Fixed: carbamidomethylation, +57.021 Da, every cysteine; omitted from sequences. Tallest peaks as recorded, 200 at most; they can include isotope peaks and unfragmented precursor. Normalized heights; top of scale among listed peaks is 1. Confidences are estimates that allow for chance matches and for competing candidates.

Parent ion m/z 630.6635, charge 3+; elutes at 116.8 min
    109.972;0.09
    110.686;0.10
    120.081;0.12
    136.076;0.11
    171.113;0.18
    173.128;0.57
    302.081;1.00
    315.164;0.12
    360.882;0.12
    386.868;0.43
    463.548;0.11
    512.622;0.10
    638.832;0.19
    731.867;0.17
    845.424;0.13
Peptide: SLNLWSLISDVDESRR (confidence 90%)
Calculated monoisotopic mass: 1888.9643 Da; Error: +2.3 ppm; Intensity explained: 34%; Stretches of unproven order: S1-L2, S6-R16
Fragment ions: 173.128 a2, 638.832 y11^2, 731.867 y12^2, 845.424 y14^2, 315.164 b3

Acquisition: Material from Arabidopsis thaliana was analysed. Conditions of this sample: strain: Columbia-0; genotype: wild type. Digestion was done with trypsin. MS instrument: Q Exactive HF | fragmentation: HCD.